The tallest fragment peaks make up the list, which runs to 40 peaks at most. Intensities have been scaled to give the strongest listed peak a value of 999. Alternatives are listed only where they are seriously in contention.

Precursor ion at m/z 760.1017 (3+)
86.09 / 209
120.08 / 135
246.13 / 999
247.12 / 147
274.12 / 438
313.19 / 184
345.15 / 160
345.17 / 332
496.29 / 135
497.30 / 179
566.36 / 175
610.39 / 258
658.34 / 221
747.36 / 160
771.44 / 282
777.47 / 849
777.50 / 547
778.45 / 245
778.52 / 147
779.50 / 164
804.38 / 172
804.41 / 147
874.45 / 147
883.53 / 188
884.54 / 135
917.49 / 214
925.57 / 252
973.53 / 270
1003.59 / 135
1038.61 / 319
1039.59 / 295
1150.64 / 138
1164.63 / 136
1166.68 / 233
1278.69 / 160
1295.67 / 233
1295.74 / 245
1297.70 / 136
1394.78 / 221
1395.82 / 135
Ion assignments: 86.09: imm(L/I), 120.08: imm(F), 246.13: a2, 274.12: b2, 345.17: b3, 496.29: y4, 777.47: y7, 883.53: b8, 884.54: b8 13C, 1038.61: y9, 1166.68: y10, 1278.69: y11-NH3, 1295.67: y11, 1394.78: y12
Sequences that fit:
#1 C[Carbamidomethyl]IALAQLLVEQNFPAIAIHR selected as M+1 (0.90)
Mods: carbamidomethylation on C1 | Chemical formula: C103H169N29O27S | Share of listed intensity explained: 46% | Backbone bonds with an ion: 8 of 19 | Precursor neutral mass: 2277.283 Da (M+1 peak)

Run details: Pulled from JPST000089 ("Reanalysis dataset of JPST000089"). Organism: Homo sapiens. Sample conditions: strain: TIG-120; material: dermal fibroblast cells. The digesting enzyme was trypsin. These spectra were measured on TripleTOF 5600.